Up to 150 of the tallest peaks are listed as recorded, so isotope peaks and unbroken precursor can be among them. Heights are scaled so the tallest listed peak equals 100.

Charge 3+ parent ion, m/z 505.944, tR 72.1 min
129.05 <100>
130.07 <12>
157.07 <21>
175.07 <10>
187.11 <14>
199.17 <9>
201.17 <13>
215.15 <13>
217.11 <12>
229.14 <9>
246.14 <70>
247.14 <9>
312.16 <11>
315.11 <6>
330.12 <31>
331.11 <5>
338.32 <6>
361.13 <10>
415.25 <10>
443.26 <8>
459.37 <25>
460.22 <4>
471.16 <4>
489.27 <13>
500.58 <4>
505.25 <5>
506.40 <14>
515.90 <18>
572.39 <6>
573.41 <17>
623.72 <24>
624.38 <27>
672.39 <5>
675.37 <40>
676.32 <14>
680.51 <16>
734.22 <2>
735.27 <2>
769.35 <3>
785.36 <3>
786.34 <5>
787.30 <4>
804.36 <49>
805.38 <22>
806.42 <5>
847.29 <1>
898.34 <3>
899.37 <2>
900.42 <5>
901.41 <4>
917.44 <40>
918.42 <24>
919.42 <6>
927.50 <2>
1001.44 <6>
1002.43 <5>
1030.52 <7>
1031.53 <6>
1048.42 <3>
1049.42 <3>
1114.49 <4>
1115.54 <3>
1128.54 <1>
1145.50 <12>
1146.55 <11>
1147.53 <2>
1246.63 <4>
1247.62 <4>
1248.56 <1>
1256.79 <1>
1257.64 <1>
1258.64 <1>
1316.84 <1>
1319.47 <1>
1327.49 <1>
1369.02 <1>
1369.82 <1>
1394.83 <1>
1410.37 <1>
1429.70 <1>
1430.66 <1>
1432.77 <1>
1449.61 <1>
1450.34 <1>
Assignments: 129.05 (a(2)), 157.07 (b(2)), 175.07 (y(1)), 229.14 (y(2)-NH3), 246.14 (y(2)), 361.13 (y(3)), 459.37 (y(7)²⁺), 471.16 (y(4)-H2O), 489.27 (y(4)), 515.90 (y(8)²⁺), 573.41 (y(9)²⁺), 623.72 (y(10)²⁺), 675.37 (y(5)), 676.32 (y(5)+i), 680.51 (y(11)²⁺), 786.34 (y(6)-H2O), 804.36 (y(6)), 805.38 (y(6)+i), 900.42 (y(7)-NH3), 917.44 (y(7)), 918.42 (y(7)+i), 1030.52 (y(8)), 1145.50 (y(9)), 1246.63 (y(10)), 1247.62 (y(10)+i)
Ranked matches:
1. GVITDILEWKDAR: 99%
Chemical formula: C68H110N18O21
Explained intensity: 65%
From protein: acetyl-CoA carboxylase (LOC108715603, A0A1L8HZX3)
Taxon: Xenopus laevis
Neutral mass: 1514.810 Da
Residues whose order the peaks leave open: G1-V2

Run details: The sample was taken from Xenopus laevis. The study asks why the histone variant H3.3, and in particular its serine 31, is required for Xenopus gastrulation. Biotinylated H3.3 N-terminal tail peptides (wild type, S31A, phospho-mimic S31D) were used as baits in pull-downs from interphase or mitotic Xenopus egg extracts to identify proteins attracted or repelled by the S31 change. For digestion, trypsin was used. How were the spectra acquired? On Orbitrap Fusion, using HCD. MS2 resolution: low (0.5 m/z tolerance).